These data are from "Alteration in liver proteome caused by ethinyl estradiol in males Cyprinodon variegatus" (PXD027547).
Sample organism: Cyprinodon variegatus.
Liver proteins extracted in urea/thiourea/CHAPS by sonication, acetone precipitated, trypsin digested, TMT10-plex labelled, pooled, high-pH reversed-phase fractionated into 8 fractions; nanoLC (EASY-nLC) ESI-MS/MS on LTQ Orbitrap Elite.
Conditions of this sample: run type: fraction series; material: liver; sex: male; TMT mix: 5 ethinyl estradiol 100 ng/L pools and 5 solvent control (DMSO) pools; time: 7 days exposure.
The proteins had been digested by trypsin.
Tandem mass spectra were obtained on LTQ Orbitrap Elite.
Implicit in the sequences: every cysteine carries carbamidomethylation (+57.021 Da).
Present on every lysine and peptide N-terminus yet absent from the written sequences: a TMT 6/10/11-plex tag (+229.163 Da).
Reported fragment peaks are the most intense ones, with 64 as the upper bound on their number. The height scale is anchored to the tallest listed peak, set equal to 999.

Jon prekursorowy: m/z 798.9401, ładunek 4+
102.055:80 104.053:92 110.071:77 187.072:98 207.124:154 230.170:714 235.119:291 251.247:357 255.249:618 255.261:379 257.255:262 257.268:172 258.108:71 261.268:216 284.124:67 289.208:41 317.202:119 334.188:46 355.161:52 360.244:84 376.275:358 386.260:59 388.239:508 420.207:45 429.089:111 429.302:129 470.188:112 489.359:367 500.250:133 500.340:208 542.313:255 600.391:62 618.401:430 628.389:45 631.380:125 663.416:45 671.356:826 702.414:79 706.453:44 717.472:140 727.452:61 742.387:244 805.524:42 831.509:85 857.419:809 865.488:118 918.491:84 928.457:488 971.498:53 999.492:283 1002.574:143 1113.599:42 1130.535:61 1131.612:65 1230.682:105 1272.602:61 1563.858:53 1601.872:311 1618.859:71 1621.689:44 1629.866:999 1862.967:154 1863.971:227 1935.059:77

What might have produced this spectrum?
SAPGEADAAMAAKPHVVEGNNVELK - secure, 99%

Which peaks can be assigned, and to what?
102.06	E immonium
104.05	M immonium
110.07	H immonium
187.07	int(GE)
207.12	int(PH-CO)
230.17	cleaved tag
235.12	int(PH)
258.11	int(GEA)
284.12	int(PGE)
289.21	a1
317.20	b1
334.19	int(PHV)
355.16	int(APGE)
360.24	a2
376.28	y1
388.24	b2
429.30	int(AK)
470.19	int(PGEAD)
489.36	y2
500.34	int(AAK)
542.31	b4
600.39	y3-H2O
618.40	y3
631.38	int(MAAK)
663.42	int(AKPH)
671.36	b5
717.47	y4
742.39	b6
831.51	y5
857.42	b7
928.46	b8
971.50	a9
999.49	b9
1002.57	y7
1113.60	y8-H2O
1130.54	b10
1131.61	y8
1230.68	y9
1272.60	b12
1563.86	y12
1601.87	a13
1629.87	b13
1863.97	b15

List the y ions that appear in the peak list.
y1, y2, y3, y4, y5, y7, y8, y9 and y12.